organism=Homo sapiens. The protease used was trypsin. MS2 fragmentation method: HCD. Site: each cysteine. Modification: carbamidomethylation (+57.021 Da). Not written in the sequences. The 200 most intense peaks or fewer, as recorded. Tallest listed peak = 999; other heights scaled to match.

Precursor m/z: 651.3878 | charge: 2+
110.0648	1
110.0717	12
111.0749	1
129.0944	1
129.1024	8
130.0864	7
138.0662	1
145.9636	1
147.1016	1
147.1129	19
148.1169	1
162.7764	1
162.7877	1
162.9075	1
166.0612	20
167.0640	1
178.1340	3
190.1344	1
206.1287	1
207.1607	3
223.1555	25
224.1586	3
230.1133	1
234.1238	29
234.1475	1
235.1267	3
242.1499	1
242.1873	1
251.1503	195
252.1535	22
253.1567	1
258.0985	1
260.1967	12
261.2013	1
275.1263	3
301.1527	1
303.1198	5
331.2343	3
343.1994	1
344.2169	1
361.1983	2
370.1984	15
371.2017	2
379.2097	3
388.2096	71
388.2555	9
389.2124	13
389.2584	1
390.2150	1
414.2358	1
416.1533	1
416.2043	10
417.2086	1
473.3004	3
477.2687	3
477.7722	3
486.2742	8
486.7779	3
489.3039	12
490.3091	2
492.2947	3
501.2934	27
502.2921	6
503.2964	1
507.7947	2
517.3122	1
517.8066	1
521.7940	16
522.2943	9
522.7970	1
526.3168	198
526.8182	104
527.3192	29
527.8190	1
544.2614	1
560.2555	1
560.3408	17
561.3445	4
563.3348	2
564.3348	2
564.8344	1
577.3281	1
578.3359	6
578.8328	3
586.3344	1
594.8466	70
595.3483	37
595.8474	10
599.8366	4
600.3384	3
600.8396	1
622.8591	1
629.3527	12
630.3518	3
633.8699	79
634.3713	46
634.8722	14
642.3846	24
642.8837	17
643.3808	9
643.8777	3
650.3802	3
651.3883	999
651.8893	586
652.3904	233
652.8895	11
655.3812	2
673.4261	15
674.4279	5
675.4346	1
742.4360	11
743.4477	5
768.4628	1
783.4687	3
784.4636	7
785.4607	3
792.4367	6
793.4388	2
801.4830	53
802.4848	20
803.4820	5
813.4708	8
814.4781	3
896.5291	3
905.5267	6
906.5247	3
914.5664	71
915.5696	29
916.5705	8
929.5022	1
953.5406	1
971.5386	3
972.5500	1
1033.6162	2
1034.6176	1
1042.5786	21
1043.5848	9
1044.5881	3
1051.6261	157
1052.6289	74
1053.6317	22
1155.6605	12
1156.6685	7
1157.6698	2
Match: LHHIQIATGAIK, 99%
Molecular formula: C59H100N18O15; Monoisotopic mass: 1300.7616 Da; Share of listed intensity explained: 93%; Protein match: BMP/retinoic acid-inducible neural-specific protein 2 (BRINP2, Q9C0B6); Organism: Homo sapiens; Measured neutral mass: 1300.761 Da; Residues the ladder does not order: none
Explained peaks:
  651.3883 parent++
  651.8893 parent++ iso1
  652.3904 parent++ iso2
  526.3168 y10++
  251.1503 b2
  1051.6261 y10
  526.8182 y10++ iso1
  1052.6289 y10 iso1
  388.2096 b3
  914.5664 y9
  594.8466 y11++
  801.4830 y8
  595.3483 y11++ iso1
  527.3192 y10++ iso2
  915.5696 y9 iso1
  501.2934 b4
  223.1555 a2
  642.3846 parent-H2O++
  252.1535 b2 iso1
  1053.6317 y10 iso2
  1042.5786 b10
  802.4848 y8 iso1
  147.1129 y1
  560.3408 y6
  642.8837 parent-H2O++ iso1
  521.7940 b10++
  673.4261 y7
  370.1984 b3-H2O
  389.2124 b3 iso1
  110.0717 immonium H
  629.3527 b5
  1155.6605 b11
  260.1967 y2
  489.3039 y5
  742.4360 b6
  652.8895 parent++ iso3
  595.8474 y11++ iso2
  1043.5848 b10 iso1
  522.2943 b10++ iso1
  643.3808 parent-H2O++ iso2
  388.2555 y4
  129.1024 y1-H2O
  486.2742 b9++
  813.4708 b7
  916.5705 y9 iso2
  1156.6685 b11 iso1
  784.4636 y8-NH3
  130.0864 y1-NH3
  578.3359 b11++
  502.2921 b4 iso1
  674.4279 y7 iso1
  803.4820 y8 iso2
  561.3445 y6 iso1
  477.2687 b9-H2O++
  971.5386 b9
  630.3518 b5 iso1
  275.1263 internal HH
  578.8328 b11++ iso1
  473.3004 a4
  477.7722 b9-H2O++ iso1
  331.2343 y3
  379.2097 internal HIQ
  643.8777 parent-H2O++ iso3
  486.7779 b9++ iso1
  785.4607 y8-NH3 iso1
  492.2947 internal HIQI
  224.1586 a2 iso1
  814.4781 b7 iso1
  783.4687 y8-H2O
  1044.5881 b10 iso2
  371.2017 b3-H2O iso1
  490.3091 y5 iso1
  1157.6698 b11 iso2
  1033.6162 y10-H2O
  517.3122 y10-H2O++
  389.2584 y4 iso1
  1034.6176 y10-H2O iso1
  953.5406 b9-H2O
  261.2013 y2 iso1
  517.8066 y10-NH3++
  522.7970 b10++ iso2
  972.5500 b9 iso1
  242.1873 y2-H2O
  675.4346 y7 iso2
  527.8190 y10++ iso3
  242.1499 internal IQ
  390.2150 b3 iso2
  301.1527 internal ATGA
  503.2964 b4 iso2
  586.3344 y11-NH3++
  253.1567 b2 iso2
  230.1133 internal ATG
  343.1994 internal IATG
  111.0749 immonium H iso1
  414.2358 internal QIAT
  148.1169 y1 iso1